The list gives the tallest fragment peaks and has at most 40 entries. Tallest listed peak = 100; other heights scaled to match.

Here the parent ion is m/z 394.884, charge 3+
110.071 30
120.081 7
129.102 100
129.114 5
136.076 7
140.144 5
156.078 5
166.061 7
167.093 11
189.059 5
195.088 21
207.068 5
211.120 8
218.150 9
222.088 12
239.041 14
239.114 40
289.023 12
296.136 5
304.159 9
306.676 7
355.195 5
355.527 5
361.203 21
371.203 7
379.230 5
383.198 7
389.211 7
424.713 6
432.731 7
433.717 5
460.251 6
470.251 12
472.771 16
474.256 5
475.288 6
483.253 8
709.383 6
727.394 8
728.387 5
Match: THGKFHGTVKA
ID confidence: almost certain
PTMs: none | Chemical formula: C53H83N17O14 | Cleavages seen: 8 of 10 | Source protein: Glyceraldehyde-3-phosphate dehydrogenase (GAPDH, P04406) | Location: 52-62 | Measured neutral mass: 1181.630 Da | Residues the ladder does not order: K4-F5, K10-A11
Identified fragments:
110.071 30 immonium H
120.081 7 immonium F
129.102 100 n/a
129.114 5 n/a
136.076 7 n/a
140.144 5 n/a
156.078 5 n/a
166.061 7 n/a
167.093 11 n/a
189.059 5 n/a
195.088 21 n/a
207.068 5 n/a
211.120 8 a2+
218.150 9 y2+
222.088 12 n/a
239.041 14 n/a
239.114 40 b2+
289.023 12 n/a
296.136 5 b3+
304.159 9 n/a
306.676 7 y6++
355.195 5 n/a
355.527 5 n/a
361.203 21 y10+++
371.203 7 y7-H2O++
379.230 5 n/a
383.198 7 b7++
389.211 7 parent-NH3+++
424.713 6 b8-H2O++
432.731 7 n/a
433.717 5 b8++
460.251 6 n/a
470.251 12 int. HGKF
472.771 16 y9++
474.256 5 n/a
475.288 6 y5+
483.253 8 b9++
709.383 6 n/a
727.394 8 n/a
728.387 5 n/a

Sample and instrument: Organisms in this study: Escherichia coli and Homo sapiens. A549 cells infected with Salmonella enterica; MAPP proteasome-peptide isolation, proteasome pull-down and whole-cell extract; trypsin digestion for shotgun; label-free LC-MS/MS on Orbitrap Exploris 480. Sample details: strain: A549; material: cells. The spectra come from peptides that were not subjected to protease digestion. The fragmentation method was HCD, and the measurements were made on Orbitrap Exploris 480.